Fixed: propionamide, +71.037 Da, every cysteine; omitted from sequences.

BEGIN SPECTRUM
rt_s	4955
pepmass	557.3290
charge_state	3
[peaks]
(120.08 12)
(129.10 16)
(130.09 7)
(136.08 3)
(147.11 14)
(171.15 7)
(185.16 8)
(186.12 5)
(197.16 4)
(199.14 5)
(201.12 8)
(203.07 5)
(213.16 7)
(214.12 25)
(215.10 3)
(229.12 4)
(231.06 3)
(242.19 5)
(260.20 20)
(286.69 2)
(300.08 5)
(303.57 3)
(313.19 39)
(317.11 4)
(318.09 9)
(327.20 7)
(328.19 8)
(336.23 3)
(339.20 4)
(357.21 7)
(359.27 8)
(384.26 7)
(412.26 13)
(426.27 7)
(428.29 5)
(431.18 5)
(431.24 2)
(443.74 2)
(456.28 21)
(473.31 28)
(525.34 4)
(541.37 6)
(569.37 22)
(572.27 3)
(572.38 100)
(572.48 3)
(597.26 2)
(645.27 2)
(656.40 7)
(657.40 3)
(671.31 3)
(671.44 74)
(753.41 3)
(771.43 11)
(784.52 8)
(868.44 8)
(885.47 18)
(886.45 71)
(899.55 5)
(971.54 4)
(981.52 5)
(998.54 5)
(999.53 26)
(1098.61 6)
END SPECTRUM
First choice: KLDVLSN[+0.9840]DLVVNVLK
Assignment confidence: 0.99
Mods: deamidation on N7
Formula: C75H132N18O24
Theoretical neutral mass: 1668.9662 Da
Share of listed intensity explained: 90%
Cleavages seen: 13 of 14
Observed mass: 1668.965 Da
Order not shown by the fragments: K1-L2
Fragment assignments: 129.10 y1-H2O, 130.09 y1-NH3, 147.11 y1, 171.15 int VV-CO, 185.16 int VL-CO, 186.12 int VN-CO, 199.14 int VV, 201.12 int LS, 203.07 int SN[+0.9840], 213.16 int VL, 214.12 int VN, 215.10 int DV, 229.12 int LD, 231.06 int N[+0.9840]D, 242.19 b2, 260.20 y2, 286.69 y5^2+, 300.08 int SN[+0.9840]D-H2O, 313.19 int VVN, 318.09 int SN[+0.9840]D, 327.20 int NVL, 328.19 int LDV, 336.23 y6^2+, 339.20 b3-H2O, 357.21 b3, 359.27 y3, 384.26 y7-NH3^2+, 412.26 int VVNV, 426.27 int LVVN, 428.29 a4, 431.18 int LSN[+0.9840]D, 456.28 b4, 473.31 y4, 541.37 a5, 569.37 b5, 572.38 y5, 656.40 b6, 671.44 y6, 753.41 b7-H2O, 771.43 b7, 784.52 y7, 868.44 b8-H2O, 886.45 b8, 899.55 y8, 971.54 a9, 981.52 b9-H2O, 999.53 b9, 1098.61 b10

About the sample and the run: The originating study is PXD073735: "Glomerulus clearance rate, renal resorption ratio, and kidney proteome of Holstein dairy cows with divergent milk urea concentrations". Derived from Bos taurus. Sample details: strain: German Holstein; material: kidney cortex and medulla; medium: total mixed ration, 15% crude protein. Proteolysis was carried out with trypsin. Spectra were acquired on Q Exactive HF.